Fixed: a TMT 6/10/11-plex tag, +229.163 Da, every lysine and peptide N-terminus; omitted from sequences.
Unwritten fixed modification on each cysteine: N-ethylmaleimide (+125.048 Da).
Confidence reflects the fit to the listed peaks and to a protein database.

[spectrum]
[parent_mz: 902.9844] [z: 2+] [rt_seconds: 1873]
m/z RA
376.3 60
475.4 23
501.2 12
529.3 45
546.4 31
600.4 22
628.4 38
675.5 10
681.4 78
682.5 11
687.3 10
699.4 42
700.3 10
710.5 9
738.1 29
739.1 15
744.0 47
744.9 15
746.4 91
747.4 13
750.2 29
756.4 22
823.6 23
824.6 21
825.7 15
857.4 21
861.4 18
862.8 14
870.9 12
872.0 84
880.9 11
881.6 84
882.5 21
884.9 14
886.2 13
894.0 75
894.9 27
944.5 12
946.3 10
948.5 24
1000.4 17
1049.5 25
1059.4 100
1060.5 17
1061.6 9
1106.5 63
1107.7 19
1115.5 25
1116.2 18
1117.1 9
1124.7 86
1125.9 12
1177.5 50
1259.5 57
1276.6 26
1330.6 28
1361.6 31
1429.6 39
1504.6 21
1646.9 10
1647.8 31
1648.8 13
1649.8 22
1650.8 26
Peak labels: 1059.4 is b8, 746.4 is y5, 681.4 is b4-H2O, 894.0 is parent-H2O++, 1106.5 is y9, 376.3 is y1, 1259.5 is b10, 1177.5 is y10, 529.3 is b2, 699.4 is b4, 1429.6 is b12, 628.4 is b3, 546.4 is y3, 1330.6 is b11, 1276.6 is y11, 1049.5 is y8, 948.5 is y7, 475.4 is y2, 756.4 is b5, 600.4 is a3, 1504.6 is y12, 857.4 is b6, 861.4 is y6, 1060.5 is b8 isotope, 747.4 is y5 isotope, 501.2 is a2, 944.5 is b7, 682.5 is b4-H2O isotope, 675.5 is y4, 700.3 is b4 isotope
Best candidate: ACVAGTSDAEAVK
Probability correct: 0.99
Competing matches: none
PTMs: only the fixed ones
Elemental formula: C71[13C]8H131N17[15N]2O26S
Matched intensity: 57%
Backbone bonds with an ion: 12 of 12
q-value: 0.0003
Order not shown by the fragments: none

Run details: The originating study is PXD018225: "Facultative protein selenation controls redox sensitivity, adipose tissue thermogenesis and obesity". The sample was taken from Mus musculus. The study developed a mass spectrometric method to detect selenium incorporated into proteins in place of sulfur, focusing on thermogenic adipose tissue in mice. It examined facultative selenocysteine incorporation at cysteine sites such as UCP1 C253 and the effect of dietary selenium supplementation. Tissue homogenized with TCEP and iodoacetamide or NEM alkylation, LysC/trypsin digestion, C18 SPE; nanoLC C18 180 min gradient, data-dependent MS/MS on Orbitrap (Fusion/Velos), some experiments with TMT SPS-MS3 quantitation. The peptides come from proteins digested with trypsin. Spectra from LTQ Orbitrap Velos, fragmentation method CID. Expect fragment mass errors of up to 0.5 m/z.